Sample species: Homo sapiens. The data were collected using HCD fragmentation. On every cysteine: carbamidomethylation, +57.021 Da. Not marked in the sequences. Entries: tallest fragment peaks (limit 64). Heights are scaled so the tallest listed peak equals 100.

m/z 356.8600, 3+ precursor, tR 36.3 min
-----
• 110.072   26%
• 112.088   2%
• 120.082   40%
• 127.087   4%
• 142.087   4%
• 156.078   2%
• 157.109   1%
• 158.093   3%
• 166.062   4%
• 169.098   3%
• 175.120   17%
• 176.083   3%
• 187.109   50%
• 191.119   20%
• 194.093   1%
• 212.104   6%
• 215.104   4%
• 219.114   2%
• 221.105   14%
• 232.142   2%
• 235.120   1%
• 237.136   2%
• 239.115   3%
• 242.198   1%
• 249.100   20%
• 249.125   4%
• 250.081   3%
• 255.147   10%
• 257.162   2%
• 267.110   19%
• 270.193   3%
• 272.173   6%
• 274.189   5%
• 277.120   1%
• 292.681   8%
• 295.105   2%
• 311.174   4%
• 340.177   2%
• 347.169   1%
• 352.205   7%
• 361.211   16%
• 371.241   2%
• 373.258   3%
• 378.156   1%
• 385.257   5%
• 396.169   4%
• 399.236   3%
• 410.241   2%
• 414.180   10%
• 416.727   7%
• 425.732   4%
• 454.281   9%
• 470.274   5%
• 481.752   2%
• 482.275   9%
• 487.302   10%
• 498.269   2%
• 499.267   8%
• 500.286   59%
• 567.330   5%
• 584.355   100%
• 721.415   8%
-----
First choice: AFEHPNVVR [confident]
Modified residues: none
Elemental formula: C48H73N15O13
Monoisotopic mass: 1067.5512 Da
Protein match: Cyclin-dependent kinase 4 (CDK4, P11802)
Protein's organism: Homo sapiens
Residues whose order the peaks leave open: none
Explained peaks: H immonium = 110.072, R-NH3 immonium = 112.088, F immonium = 120.082, y1-H2O+ = 157.109, y1-NH3+ = 158.093, y1+ = 175.120, a2+ = 191.119, int PN = 212.104, b2+ = 219.114, int HP = 235.120, int EH-CO = 239.115, int EH-H2O = 249.100, int FE-CO = 249.125, y2-NH3+ = 257.162, int EH = 267.110, y2+ = 274.189, int FE = 277.120, y5++ = 292.681, int PNV = 311.174, y6++ = 361.211, y3+ = 373.258, int FEH-H2O = 396.169, int PNVV = 410.241, int FEH = 414.180, y7-H2O++ = 416.727, y7++ = 425.732, y4-NH3+ = 470.274, y4+ = 487.302, y8++ = 499.267, y5-NH3+ = 567.330, y5+ = 584.355, y6+ = 721.415